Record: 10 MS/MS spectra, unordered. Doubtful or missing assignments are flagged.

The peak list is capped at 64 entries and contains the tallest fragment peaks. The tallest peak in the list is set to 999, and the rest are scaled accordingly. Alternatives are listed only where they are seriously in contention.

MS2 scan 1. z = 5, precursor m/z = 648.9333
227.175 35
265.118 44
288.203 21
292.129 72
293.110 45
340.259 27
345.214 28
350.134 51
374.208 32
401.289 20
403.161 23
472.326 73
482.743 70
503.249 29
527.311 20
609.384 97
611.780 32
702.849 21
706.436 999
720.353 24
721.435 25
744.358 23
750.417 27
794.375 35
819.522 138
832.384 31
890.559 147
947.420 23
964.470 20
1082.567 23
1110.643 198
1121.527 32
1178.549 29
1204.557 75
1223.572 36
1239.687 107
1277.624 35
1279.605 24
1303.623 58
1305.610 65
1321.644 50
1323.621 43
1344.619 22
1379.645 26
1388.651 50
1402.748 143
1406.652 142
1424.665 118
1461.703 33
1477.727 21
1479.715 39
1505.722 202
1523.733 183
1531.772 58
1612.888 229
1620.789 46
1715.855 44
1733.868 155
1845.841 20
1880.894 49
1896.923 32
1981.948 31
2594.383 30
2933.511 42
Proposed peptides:
  [Carbamidomethyl]-TTGIVMDSGDGVTHTVPIYEGYALPHAILR - very weak
  TTGIVM[Carbamidomethyl]DSGDGVTHTVPIYEGYALPHAILR - very weak
  TTGIVMDSGDGVTH[Carbamidomethyl]TVPIYEGYALPHAILR - very weak
Observed mass: 3239.630 Da
Fragment matches for the first candidate:
| m/z | ion |
|---|---|
| 227.175 | int IL |
| 288.203 | y2 |
| 292.129 | int GYA |
| 350.134 | int YEG |
| 374.208 | int PIY |
| 401.289 | y3 |
| 472.326 | y4 |
| 503.249 | int PIYE |
| 527.311 | y9(2+) |
| 609.384 | y5 |
| 706.436 | y6 |
| 819.522 | y7 |
| 890.559 | y8 |
| 1110.643 | y10 |
| 1239.687 | y11 |
| 1402.748 | y12 |
| 1612.888 | y14 |

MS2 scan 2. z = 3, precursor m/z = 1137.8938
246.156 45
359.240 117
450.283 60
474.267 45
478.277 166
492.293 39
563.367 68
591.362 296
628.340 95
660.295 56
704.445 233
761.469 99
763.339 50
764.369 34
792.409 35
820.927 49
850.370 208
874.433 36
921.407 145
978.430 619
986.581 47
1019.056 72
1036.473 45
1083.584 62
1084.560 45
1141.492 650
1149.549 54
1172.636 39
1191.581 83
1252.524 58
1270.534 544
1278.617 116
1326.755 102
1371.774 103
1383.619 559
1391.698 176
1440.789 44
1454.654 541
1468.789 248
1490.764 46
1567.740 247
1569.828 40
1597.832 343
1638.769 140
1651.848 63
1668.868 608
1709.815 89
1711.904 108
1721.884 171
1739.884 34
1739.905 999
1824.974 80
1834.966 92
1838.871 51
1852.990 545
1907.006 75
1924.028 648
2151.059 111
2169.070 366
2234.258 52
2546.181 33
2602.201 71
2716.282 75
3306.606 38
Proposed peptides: unknown
Observed mass: 3410.660 Da

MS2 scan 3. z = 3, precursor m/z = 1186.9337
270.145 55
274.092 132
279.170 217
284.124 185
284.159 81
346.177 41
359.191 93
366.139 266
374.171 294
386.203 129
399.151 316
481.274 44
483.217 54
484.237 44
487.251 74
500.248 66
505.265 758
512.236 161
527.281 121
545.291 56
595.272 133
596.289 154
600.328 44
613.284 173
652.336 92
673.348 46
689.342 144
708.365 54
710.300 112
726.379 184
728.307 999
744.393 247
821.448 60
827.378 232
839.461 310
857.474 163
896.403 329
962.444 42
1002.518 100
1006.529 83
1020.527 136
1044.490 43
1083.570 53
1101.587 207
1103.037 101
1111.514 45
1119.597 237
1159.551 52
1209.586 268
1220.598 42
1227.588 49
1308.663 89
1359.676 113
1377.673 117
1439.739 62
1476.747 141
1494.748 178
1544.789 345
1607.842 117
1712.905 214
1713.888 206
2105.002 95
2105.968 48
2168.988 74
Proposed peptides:
  GSITSVQAIYVPADDLTDPAPATTFAHLDATTVLS - strong
Modified residues: none
Error: +0.4 ppm
Observed mass: 3557.779 Da
Peptide ends: one end was not made by the enzyme
Order not fixed by the main ion series: G1-T4, S5-V6, P12-D18, P19-A20, P21-S35
Fragment matches:
| m/z | ion |
|---|---|
| 270.145 | int PAT |
| 284.124 | int PAD |
| 359.191 | b4 |
| 386.203 | int SVQA |
| 399.151 | int PADD |
| 505.265 | y10-H2O(2+) |
| 512.236 | int PADDL |
| 527.281 | b6-H2O |
| 545.291 | b6 |
| 613.284 | int PADDLT |
| 673.348 | b7 |
| 726.379 | b8-H2O |
| 744.393 | b8 |
| 839.461 | b9-H2O |
| 857.474 | b9 |
| 1002.518 | b10-H2O |
| 1020.527 | b10 |
| 1101.587 | b11-H2O |
| 1119.597 | b11 |
| 1220.598 | y24(2+) |
| 1544.789 | y15 |
| 1712.905 | y17 |
| 1713.888 | b17-H2O |

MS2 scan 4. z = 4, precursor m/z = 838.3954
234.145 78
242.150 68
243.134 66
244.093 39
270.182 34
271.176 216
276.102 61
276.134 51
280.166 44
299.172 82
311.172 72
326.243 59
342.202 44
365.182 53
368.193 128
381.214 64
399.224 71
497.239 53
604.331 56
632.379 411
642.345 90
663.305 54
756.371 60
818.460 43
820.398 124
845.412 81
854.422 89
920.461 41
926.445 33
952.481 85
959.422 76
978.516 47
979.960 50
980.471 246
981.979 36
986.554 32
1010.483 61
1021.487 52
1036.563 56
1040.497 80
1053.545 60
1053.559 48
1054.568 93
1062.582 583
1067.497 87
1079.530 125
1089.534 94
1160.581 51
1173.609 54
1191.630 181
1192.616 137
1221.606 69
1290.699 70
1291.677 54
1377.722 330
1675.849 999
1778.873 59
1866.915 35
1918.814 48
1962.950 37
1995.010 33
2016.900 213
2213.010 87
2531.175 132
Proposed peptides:
  SPLTIC[Carbamidomethyl]FPEYTGPSAFTEAVAHIQGQYESK, carrying a sodium ion in place of a proton (+21.982 Da) at an undetermined site - weak
Observed mass: 3349.552 Da
Fragment matches:
| m/z | ion |
|---|---|
| 234.145 | y2 |
| 270.182 | a3 |
| 280.166 | b3-H2O |
| 381.214 | b4-H2O |
| 399.224 | b4 |
| 845.412 | y15-H2O(2+) |
| 854.422 | y15(2+) |
| 952.481 | y8 |
| 981.979 | y18(2+) |
| 1010.483 | y19(2+) |
| 1067.497 | b9 |
| 1089.534 | y9 |
| 1160.581 | y10 |
| 1778.873 | y16 |
| 1962.950 | y18 |

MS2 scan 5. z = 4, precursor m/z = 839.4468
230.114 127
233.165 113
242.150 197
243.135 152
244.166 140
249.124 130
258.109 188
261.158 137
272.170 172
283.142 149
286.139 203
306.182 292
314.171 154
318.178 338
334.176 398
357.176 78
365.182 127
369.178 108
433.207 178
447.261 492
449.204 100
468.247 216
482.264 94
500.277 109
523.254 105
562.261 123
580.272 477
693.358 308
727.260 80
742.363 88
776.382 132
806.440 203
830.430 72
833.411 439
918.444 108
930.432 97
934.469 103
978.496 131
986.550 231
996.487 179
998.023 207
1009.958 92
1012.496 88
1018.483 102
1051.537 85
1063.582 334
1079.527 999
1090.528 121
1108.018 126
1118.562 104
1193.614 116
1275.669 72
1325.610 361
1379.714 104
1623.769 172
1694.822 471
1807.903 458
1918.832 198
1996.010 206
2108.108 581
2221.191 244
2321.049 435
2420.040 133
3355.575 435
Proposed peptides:
  SIVDYKPSLDLLEQQHQLIQEALIFD[Carbamidomethyl]NK - very weak
  SIVDYKPSLDLLEQQHQLIQEALIFDNK[Carbamidomethyl] - very weak
Observed mass: 3353.758 Da
Fragment matches for the first candidate:
| m/z | ion |
|---|---|
| 261.158 | y2 |
| 433.207 | y3 |
| 562.261 | y4-H2O |
| 580.272 | y4 |
| 693.358 | y5 |
| 806.440 | y6 |
| 998.023 | b17(2+) |
| 1118.562 | b10 |
| 1379.714 | b24-NH3(2+) |
| 2108.108 | b18 |
| 2221.191 | b19 |

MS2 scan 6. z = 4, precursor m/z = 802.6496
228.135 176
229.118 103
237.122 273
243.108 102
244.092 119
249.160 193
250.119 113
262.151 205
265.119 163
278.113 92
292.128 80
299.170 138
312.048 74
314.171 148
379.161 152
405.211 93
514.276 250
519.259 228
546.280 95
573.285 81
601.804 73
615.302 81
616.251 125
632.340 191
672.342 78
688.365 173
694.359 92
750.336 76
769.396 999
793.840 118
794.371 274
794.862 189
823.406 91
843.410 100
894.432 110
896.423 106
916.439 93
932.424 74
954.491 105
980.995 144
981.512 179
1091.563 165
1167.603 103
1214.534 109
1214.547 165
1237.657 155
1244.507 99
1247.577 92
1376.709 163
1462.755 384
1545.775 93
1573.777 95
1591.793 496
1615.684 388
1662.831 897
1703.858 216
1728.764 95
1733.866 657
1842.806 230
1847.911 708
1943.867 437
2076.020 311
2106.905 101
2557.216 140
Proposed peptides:
  IYQNIQDGSLDLNAAESGVQH[Carbamidomethyl]KPSAPQGGR - weak
  IYQNIQDGSLDLNAAESGVQHK[Carbamidomethyl]PSAPQGGR - very weak
Observed mass: 3206.569 Da
Fragment matches for the first candidate:
| m/z | ion |
|---|---|
| 228.135 | int NI |
| 229.118 | int LD |
| 243.108 | int QN |
| 244.092 | int QD |
| 249.160 | a2 |
| 292.128 | int YQ |
| 299.170 | int LNA |
| 405.211 | b3 |
| 514.276 | y5 |
| 519.259 | b4 |
| 546.280 | y10(2+) |
| 601.804 | y11-NH3(2+) |
| 615.302 | b5-NH3 |
| 632.340 | b5 |
| 672.342 | y7 |
| 688.365 | y13(2+) |
| 769.396 | y8 |
| 823.406 | y16-NH3(2+) |
| 980.995 | y19(2+) |
| 1091.563 | y10 |
| 1247.577 | b11 |
| 1462.755 | y14 |
| 1545.775 | b14 |
| 1573.777 | y15-H2O |
| 1591.793 | y15 |
| 1662.831 | y16 |
| 1733.866 | y17 |
| 1847.911 | y18 |
| 2076.020 | y20 |

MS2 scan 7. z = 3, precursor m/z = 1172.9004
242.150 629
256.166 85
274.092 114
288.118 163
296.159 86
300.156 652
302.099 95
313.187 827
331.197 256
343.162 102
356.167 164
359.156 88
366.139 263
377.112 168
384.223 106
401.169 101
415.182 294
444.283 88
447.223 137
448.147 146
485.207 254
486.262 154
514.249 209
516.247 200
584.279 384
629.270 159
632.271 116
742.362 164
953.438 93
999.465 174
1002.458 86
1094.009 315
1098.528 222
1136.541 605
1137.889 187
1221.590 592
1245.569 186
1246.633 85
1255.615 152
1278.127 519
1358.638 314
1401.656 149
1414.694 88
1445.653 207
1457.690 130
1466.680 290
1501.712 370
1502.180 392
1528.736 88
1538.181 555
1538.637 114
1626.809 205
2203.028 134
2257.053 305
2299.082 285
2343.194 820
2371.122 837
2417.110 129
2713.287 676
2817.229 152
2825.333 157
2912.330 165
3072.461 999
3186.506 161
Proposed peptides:
  LADDVDLEQVANETHGHVGADLAALC[Carbamidomethyl]SEAALQAI - strong
Modified residues: carbamidomethylation on C26
Error: -1.3 ppm
Observed mass: 3515.679 Da
Peptide ends: one end was not made by the enzyme
Order not fixed by the main ion series: L1-D3, E8-Q9, A11-D21, L22-A23, C26-S27, E28-A29, Q32-I34
Fragment matches:
| m/z | ion |
|---|---|
| 256.166 | int LAA |
| 288.118 | int SEA |
| 300.156 | b3 |
| 302.099 | int ADD |
| 313.187 | y3-H2O |
| 331.197 | y3 |
| 343.162 | int VGAD |
| 359.156 | int SEAA |
| 377.112 | int C[Carbamidomethyl]SE |
| 384.223 | int AALQ |
| 401.169 | int ADDV |
| 415.182 | b4 |
| 444.283 | y4 |
| 448.147 | int C[Carbamidomethyl]SEA |
| 514.249 | b5 |
| 629.270 | b6 |
| 742.362 | b7 |
| 999.465 | b9 |
| 1094.009 | b21(2+) |
| 1098.528 | b10 |
| 1221.590 | b24(2+) |
| 1278.127 | b25(2+) |
| 1401.656 | b27(2+) |
| 1501.712 | b29(2+) |
| 2371.122 | b23 |
| 3186.506 | b31 |

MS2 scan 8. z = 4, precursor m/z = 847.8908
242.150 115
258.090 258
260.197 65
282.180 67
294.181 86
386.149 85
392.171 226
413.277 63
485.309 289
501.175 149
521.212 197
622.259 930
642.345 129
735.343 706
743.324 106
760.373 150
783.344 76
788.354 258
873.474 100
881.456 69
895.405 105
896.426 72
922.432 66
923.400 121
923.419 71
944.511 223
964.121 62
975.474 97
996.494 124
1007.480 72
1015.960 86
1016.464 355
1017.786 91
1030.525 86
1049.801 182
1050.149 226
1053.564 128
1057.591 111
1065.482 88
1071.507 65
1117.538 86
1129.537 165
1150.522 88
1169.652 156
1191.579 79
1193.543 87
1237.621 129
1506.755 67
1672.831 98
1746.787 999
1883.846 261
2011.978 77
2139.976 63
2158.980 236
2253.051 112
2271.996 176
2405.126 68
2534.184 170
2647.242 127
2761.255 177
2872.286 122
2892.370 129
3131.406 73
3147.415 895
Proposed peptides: unassigned
Observed mass: 3387.534 Da

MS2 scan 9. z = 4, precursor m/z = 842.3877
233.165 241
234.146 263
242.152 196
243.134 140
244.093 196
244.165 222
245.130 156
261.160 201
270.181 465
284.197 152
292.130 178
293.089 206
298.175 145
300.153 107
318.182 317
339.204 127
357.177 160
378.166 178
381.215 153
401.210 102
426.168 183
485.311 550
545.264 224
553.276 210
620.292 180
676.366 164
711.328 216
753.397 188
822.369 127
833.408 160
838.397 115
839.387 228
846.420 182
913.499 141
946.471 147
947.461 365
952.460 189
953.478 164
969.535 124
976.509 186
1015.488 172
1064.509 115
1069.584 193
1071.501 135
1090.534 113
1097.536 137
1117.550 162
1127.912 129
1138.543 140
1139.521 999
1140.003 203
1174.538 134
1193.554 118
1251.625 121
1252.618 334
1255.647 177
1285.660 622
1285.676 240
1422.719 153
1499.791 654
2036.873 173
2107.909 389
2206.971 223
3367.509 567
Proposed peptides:
  SPLTIC[Carbamidomethyl]FPEYTGPSAFTEAVAHIQGQYESK and a calcium ion in place of two protons (+37.947 Da), position not fixed by the fragments - weak
Observed mass: 3365.522 Da
Fragment matches:
| m/z | ion |
|---|---|
| 234.146 | y2 |
| 270.181 | a3 |
| 298.175 | b3 |
| 381.215 | b4-H2O |
| 545.264 | y9(2+) |
| 711.328 | y6 |
| 822.369 | y7-NH3 |
| 839.387 | y7 |
| 952.460 | y8 |
| 1071.501 | y9-H2O |
| 2036.873 | b18 |
| 2107.909 | b19 |
| 2206.971 | b20 |

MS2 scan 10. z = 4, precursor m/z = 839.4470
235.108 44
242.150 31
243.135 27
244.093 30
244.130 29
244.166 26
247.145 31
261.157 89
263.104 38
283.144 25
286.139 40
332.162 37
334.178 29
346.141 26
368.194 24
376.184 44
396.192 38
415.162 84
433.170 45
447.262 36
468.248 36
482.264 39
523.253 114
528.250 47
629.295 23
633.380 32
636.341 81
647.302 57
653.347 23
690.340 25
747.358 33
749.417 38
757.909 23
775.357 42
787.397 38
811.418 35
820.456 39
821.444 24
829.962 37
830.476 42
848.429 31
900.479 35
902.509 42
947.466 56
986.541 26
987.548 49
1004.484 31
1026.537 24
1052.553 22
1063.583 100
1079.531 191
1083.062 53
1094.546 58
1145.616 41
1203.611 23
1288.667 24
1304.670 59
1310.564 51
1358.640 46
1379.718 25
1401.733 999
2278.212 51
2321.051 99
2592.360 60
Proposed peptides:
  [Carbamidomethyl]-SIVDYKPSLDLLEQQHQLIQEALIFDNK - very weak
Observed mass: 3353.759 Da
Fragment matches:
| m/z | ion |
|---|---|
| 244.130 | y2-NH3 |
| 261.157 | y2 |
| 376.184 | y3 |
| 523.253 | y4 |
| 636.341 | y5 |
| 749.417 | y6 |
| 820.456 | y7 |
| 947.466 | b8 |
| 1026.537 | b17(2+) |
| 1083.062 | b18(2+) |
| 1288.667 | b11 |
| 2278.212 | b19 |
| 2592.360 | y22 |

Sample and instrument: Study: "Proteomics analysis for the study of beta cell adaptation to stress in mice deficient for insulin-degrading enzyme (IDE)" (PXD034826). Taxon: Mus musculus. Digested with trypsin. Instrument used: timsTOF. Fragment peaks have been charge-reduced to 1+ wherever their charge could be determined.